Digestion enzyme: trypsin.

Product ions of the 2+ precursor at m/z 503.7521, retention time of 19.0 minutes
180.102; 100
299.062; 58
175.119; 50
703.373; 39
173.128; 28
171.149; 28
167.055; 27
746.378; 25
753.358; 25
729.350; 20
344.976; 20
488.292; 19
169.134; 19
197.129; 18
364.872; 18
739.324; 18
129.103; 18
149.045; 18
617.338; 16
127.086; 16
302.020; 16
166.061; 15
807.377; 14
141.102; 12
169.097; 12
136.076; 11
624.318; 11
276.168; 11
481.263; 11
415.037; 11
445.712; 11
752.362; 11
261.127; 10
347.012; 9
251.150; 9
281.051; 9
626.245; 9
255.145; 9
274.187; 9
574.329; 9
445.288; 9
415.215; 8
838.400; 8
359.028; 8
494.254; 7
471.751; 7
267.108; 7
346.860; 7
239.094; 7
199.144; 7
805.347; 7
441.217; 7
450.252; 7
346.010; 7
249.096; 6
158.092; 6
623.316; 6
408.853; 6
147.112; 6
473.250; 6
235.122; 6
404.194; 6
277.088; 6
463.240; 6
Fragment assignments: y1 = 175.119; y4 = 488.292; y5 = 617.338; y6 = 746.378; b2 = 261.127; y1-NH3 = 158.092; y6-NH3 = 729.350; b2-CH4SO = 197.129; precursor-CH4SO++ = 471.751
Call: LM(ox)EEAAK(carb)R
Confidence in the match: 0.80
Runners-up: none
Neutral mass: 1005.490 Da